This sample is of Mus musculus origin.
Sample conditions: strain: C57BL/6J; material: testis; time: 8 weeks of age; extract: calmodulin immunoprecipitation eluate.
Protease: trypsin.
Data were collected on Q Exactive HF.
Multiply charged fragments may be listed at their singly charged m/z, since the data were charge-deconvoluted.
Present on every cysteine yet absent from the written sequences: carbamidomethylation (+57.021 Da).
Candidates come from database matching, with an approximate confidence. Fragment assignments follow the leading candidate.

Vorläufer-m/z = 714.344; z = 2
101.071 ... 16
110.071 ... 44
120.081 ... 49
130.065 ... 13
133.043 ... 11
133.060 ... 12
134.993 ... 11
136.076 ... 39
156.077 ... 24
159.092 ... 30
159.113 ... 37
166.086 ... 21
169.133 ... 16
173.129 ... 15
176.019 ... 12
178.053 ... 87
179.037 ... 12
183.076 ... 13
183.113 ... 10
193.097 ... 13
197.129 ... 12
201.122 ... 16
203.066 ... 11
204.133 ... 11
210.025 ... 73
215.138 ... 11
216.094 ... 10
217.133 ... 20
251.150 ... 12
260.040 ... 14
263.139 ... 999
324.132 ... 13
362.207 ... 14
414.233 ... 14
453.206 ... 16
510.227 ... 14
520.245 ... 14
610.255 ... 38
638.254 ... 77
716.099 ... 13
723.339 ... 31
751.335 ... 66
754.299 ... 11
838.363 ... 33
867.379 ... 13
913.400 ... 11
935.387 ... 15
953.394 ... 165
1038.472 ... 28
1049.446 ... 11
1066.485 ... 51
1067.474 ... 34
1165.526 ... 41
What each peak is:
166.09	y1 +F
263.14	y2 +P
362.21	y3 +V
638.25	b6
751.34	b7 +L
838.36	b8 +S
953.39	b9 +D
1066.49	b10 +I
183.08	b2-NH3
935.39	b9-H2O
1049.45	b10-NH3
610.26	a6
723.34	a7
169.13	internal-VP-CO
173.13	internal-LS-CO
183.11	internal-LS-H2O
197.13	internal-VP
201.12	internal-LS
203.07	internal-SD
251.15	internal-HL
324.13	internal-EGH
453.21	internal-HLSD
101.07	immonium Q
110.07	immonium H
120.08	immonium F
Peptide matches:
* AQDEGHLSDIVPF (99%)
Molecular formula: C63H94N16O22 | Calculated mass: 1426.6729 Da | Explained intensity: 74% | Backbone bonds with an ion: 7 of 12 | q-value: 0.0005 | Species: Mus musculus | Termini: one end was not made by the enzyme